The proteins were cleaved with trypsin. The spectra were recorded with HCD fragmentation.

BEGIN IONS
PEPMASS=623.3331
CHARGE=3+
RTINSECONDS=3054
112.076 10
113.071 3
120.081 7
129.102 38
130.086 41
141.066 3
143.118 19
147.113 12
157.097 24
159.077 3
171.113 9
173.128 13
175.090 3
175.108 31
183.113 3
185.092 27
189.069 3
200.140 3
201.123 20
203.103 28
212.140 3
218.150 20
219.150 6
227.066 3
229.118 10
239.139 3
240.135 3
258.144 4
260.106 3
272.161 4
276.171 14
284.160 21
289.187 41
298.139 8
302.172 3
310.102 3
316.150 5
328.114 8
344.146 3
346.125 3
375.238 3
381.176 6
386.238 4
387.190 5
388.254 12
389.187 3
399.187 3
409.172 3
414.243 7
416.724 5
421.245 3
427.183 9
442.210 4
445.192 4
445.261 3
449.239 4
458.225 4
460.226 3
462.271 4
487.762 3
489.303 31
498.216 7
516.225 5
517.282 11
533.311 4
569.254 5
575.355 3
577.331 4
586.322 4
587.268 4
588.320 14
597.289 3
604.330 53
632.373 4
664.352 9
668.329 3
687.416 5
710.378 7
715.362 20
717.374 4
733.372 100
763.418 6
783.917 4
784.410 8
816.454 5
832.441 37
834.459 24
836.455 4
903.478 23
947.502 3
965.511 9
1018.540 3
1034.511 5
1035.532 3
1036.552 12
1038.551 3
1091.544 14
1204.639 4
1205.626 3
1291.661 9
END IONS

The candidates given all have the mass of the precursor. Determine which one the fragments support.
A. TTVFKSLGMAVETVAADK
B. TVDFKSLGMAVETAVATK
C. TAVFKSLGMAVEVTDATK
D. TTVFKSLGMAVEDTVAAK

D, that is, TTVFKSLGMAVEDTVAAK.

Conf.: confident, 99%
Peak identities: {"y7": 733.372, "y6": 604.330, "y1-NH3": 130.086, "y3": 289.187, "y1-H2O": 129.102, "y8": 832.441, "a2": 175.108, "y5": 489.303, "b2": 203.103, "b2-H2O": 185.092, "y9": 903.478, "b3-H2O": 284.160, "y2": 218.150, "y7-H2O": 715.362, "y2-NH3": 201.123, "int LG-CO": 143.118, "y11": 1091.544, "int FK": 276.171, "y4": 388.254, "y1": 147.113, "b10": 1036.552, "int VE": 229.118, "y13": 1291.661, "b9": 965.511, "int LG": 171.113, "int DTV-H2O": 298.139, "int EDT-H2O": 328.114, "y14^2": 710.378, "imm. F": 120.081, "int DTVA": 387.190, "b8-H2O": 816.454, "y10": 1034.511, "y8^2": 416.724, "int DTV": 316.150, "b4": 449.239, "y15^2": 783.917, "int VEDT": 445.192, "int KSLG": 386.238, "y3-NH3": 272.161, "int SLG": 258.144, "int VFKS": 462.271, "y6-H2O": 586.322, "b5": 577.331, "int GM": 189.069, "int SLG-H2O": 240.135, "b10-H2O": 1018.540, "int GMA": 260.106, "y2-H2O": 200.140, "b3": 302.172, "int EDT": 346.125, "b9-H2O": 947.502, "int SLGM": 389.187, "a4": 421.245, "int VFK": 375.238, "int VED": 344.146}